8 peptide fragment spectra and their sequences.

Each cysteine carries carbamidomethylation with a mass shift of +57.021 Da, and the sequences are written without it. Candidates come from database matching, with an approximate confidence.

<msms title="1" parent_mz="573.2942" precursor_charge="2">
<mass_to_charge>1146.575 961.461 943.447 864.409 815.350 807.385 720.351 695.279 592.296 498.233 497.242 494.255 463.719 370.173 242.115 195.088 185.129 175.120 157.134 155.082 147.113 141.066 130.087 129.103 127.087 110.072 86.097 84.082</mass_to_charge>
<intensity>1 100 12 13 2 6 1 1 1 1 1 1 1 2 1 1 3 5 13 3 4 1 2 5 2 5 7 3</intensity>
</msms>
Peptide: ALPGSQQSTEK (confidence 0.99)
Formula: C47H80N14O19 | Source protein: Glycerol-3-phosphate dehydrogenase (glpA, A0ABD0BSN3) | Location: 385-395 | Measured neutral mass: 1144.574 Da
Ion assignments:
84.082 → Imm-K-NH3
86.097 → Imm-L/I
127.087 → int. PG-CO
129.103 → y1-H2O
130.087 → y1-NH3
147.113 → y1
155.082 → int. PG
157.134 → a2
185.129 → b2
242.115 → int. PGS
370.173 → int. PGSQ
498.233 → int. PGSQQ
592.296 → y5
720.351 → y6
807.385 → y7
864.409 → y8
943.447 → y9-H2O
961.461 → y9

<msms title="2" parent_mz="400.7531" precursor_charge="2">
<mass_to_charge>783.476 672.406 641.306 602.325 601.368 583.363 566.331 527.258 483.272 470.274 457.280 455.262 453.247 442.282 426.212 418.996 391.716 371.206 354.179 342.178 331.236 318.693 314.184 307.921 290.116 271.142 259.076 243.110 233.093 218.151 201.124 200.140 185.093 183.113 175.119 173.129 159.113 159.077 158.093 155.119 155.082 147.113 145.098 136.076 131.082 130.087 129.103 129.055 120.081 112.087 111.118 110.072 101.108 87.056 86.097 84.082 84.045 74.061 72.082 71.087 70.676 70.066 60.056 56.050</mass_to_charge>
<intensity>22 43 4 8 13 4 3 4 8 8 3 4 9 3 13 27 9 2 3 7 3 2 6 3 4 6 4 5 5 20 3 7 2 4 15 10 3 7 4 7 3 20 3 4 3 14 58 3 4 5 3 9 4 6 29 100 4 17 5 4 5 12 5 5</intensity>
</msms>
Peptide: KAGNVIAK (confidence 0.99)
Formula: C35H65N11O10 | Measured neutral mass: 799.492 Da
Ion assignments:
72.082 → Imm-V
84.082 → Imm-K-NH3
86.097 → Imm-L/I
87.056 → Imm-N
101.108 → a1
129.103 → y1-H2O
130.087 → y1-NH3
147.113 → y1
183.113 → b2-NH3
200.140 → b2
201.124 → y2-NH3
218.151 → y2
243.110 → int. AGN
271.142 → int. GNV
318.693 → b7-H2O^2+
331.236 → y3
342.178 → int. AGNV
354.179 → b4-NH3
371.206 → b4
442.282 → a5
453.247 → b5-NH3
470.274 → b5
566.331 → b6-NH3
583.363 → b6
601.368 → y6
672.406 → y7

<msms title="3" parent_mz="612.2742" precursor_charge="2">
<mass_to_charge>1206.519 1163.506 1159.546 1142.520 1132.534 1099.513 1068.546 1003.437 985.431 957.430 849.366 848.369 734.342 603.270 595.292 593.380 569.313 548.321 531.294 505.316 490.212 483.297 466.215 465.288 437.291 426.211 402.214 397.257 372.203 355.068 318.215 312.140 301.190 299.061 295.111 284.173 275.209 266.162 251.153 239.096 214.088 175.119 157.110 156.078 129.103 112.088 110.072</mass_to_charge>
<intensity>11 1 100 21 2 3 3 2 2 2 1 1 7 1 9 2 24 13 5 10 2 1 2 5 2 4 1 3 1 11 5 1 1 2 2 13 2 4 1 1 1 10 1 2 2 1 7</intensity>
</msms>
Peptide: RAM[Oxidation]DVYCHR (confidence 0.90)
Formula: C49H78N18O15S2 | Measured neutral mass: 1222.534 Da
Ion assignments:
110.072 → Imm-H
112.088 → Imm-R-NH3
157.110 → y1-H2O
175.119 → y1
426.211 → b4-CH4SO
490.212 → b4
603.270 → precursor-H2O^2+
734.342 → y5
848.369 → b7-CH4SO
849.366 → y6
985.431 → b8-CH4SO
1003.437 → y8-CH4SO

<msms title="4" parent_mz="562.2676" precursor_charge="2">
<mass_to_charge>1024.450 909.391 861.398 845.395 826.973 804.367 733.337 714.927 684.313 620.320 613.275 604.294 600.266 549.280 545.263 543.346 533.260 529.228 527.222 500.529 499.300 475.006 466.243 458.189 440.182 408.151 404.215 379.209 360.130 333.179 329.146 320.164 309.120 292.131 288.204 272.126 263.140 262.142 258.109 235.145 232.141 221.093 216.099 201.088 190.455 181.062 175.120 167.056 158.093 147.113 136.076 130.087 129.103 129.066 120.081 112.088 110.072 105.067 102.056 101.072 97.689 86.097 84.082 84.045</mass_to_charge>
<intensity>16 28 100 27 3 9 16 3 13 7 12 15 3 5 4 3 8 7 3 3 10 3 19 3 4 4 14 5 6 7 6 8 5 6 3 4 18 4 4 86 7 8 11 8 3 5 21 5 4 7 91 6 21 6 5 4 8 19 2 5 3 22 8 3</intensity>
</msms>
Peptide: VYGAEAEAADK (confidence 0.99)
Formula: C48H74N12O19 | Measured neutral mass: 1122.521 Da
Ion assignments:
84.045 → Imm-E-H2O
84.082 → Imm-K-NH3
101.072 → int. GA-CO
102.056 → Imm-E
129.066 → int. GA
129.103 → y1-H2O
130.087 → y1-NH3
136.076 → Imm-Y
147.113 → y1
201.088 → int. AE
221.093 → int. YG
235.145 → a2
258.109 → int. GAE
262.142 → y2
263.140 → b2
272.126 → int. AEA
292.131 → int. YGA
320.164 → b3
329.146 → int. GAEA
333.179 → y3
404.215 → y4
533.260 → y5
604.294 → y6
733.337 → y7
804.367 → y8
861.398 → y9
1024.450 → y10

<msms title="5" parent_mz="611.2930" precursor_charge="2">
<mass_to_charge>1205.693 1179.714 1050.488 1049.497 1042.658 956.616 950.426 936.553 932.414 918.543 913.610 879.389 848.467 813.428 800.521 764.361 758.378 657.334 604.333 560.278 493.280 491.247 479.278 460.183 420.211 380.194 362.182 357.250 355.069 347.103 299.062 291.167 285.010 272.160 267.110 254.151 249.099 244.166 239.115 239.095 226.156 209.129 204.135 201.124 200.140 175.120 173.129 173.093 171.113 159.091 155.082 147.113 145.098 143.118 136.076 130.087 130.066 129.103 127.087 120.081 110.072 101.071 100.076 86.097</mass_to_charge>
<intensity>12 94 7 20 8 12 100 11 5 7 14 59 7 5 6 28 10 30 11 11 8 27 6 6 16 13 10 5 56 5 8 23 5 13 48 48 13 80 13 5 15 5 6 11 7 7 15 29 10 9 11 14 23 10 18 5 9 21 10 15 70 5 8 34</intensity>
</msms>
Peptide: ATVADCLAESGK (confidence 0.99)
Formula: C49H84N14O20S | Source protein: UDP-N-acetyl-D-mannosamine dehydrogenase (wecC, A0A7H8UAI8) | Location: 305-316 | Measured neutral mass: 1220.571 Da
Ion assignments:
86.097 → Imm-L/I
129.103 → y1-H2O
130.087 → y1-NH3
143.118 → int. VA-CO
145.098 → a2
147.113 → y1
155.082 → b2-H2O
171.113 → int. VA
173.093 → b2
173.129 → int. TV-CO
201.124 → int. TV
204.135 → y2
244.166 → a3
254.151 → b3-H2O
272.160 → b3
291.167 → y3
347.103 → int. ADC
420.211 → y4
491.247 → y5
604.333 → y6
764.361 → y7
879.389 → y8
932.414 → y9-H2O
950.426 → y9
1049.497 → y10

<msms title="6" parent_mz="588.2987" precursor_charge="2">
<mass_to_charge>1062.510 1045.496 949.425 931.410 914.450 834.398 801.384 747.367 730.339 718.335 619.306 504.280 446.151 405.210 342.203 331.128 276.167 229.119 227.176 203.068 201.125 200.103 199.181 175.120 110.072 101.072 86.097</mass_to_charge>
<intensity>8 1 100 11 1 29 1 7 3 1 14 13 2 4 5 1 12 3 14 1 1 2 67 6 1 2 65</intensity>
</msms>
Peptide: LIDSQDVETR (confidence 0.99)
Formula: C48H82N14O20 | Measured neutral mass: 1174.583 Da
Ion assignments:
86.097 → Imm-L/I
101.072 → Imm-Q
175.120 → y1
199.181 → a2
201.125 → int. ID-CO
203.068 → int. DS
227.176 → b2
229.119 → int. ID
276.167 → y2
331.128 → int. DSQ
342.203 → b3
405.210 → y3
446.151 → int. DSQD
504.280 → y4
619.306 → y5
730.339 → y6-NH3
747.367 → y6
834.398 → y7
931.410 → y8-H2O
949.425 → y8
1062.510 → y9

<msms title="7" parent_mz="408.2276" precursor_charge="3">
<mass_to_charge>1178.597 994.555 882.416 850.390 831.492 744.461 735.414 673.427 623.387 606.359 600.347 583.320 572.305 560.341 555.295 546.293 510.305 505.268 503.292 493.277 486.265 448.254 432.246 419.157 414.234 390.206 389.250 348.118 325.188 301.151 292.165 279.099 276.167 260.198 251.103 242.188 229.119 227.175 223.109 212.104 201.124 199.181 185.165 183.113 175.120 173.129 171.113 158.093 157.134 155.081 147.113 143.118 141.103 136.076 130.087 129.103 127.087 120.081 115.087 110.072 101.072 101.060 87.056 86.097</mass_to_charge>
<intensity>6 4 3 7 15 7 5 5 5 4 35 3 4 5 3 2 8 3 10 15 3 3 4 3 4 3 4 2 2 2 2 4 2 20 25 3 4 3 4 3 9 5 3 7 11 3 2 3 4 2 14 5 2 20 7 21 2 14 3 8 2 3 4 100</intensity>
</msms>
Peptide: LDYSALKGDLK (confidence 0.99)
Formula: C55H91N13O18 | Measured neutral mass: 1221.661 Da
Ion assignments:
86.097 → Imm-L/I
129.103 → y1-H2O
130.087 → y1-NH3
136.076 → Imm-Y
147.113 → y1
201.124 → a2
223.109 → int. YS-CO
229.119 → b2
242.188 → y2-H2O
251.103 → int. YS
260.198 → y2
279.099 → int. DY
301.151 → int. KGD
414.234 → y4-H2O
432.246 → y4
546.293 → y10-H2O^2+
555.295 → y10^2+
560.341 → y5
673.427 → y6
744.461 → y7
831.492 → y8
994.555 → y9

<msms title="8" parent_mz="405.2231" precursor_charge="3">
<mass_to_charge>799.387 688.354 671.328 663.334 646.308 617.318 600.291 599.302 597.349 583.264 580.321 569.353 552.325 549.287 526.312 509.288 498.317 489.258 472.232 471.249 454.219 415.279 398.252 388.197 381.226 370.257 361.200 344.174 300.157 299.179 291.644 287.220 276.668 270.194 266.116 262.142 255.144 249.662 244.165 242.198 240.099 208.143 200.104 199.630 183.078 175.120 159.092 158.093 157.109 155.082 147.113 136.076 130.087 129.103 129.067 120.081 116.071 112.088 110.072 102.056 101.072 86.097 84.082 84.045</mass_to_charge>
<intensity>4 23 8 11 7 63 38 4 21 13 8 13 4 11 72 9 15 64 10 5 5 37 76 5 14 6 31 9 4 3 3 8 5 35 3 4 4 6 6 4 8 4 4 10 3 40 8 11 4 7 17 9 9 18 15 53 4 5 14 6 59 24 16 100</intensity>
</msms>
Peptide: RLQQAQQWR (confidence 0.99)
Formula: C52H84N20O14 | Source protein: Ribosomal RNA large subunit methyltransferase I (rlmI, A0A4Q2E6P0) | Location: 82-90 | Measured neutral mass: 1212.647 Da
Ion assignments:
84.045 → Imm-Q-NH3
86.097 → Imm-L/I
101.072 → Imm-Q
112.088 → Imm-R-NH3
157.109 → y1-H2O
158.093 → y1-NH3
159.092 → Imm-W
175.120 → y1
199.630 → b3^2+
200.104 → int. QA
242.198 → a2
255.144 → b4-NH3^2+
270.194 → b2
299.179 → b5^2+
344.174 → y2-NH3
361.200 → y2
370.257 → a3
381.226 → b3-NH3
398.252 → b3
471.249 → y3-H2O
472.232 → y3-NH3
489.258 → y3
498.317 → a4
509.288 → b4-NH3
526.312 → b4
569.353 → a5
580.321 → b5-NH3
597.349 → b5
600.291 → y4-NH3
617.318 → y4
671.328 → y5-NH3
688.354 → y5
799.387 → y6-NH3

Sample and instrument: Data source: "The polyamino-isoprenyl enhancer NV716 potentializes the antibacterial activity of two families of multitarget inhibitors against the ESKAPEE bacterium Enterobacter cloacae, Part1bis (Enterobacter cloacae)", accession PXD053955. Origin (species): Enterobacter cloacae. enzyme=trypsin. Instrument | Q Exactive Plus. Fragment m/z values are singly charged equivalents where a charge could be assigned, and as recorded otherwise.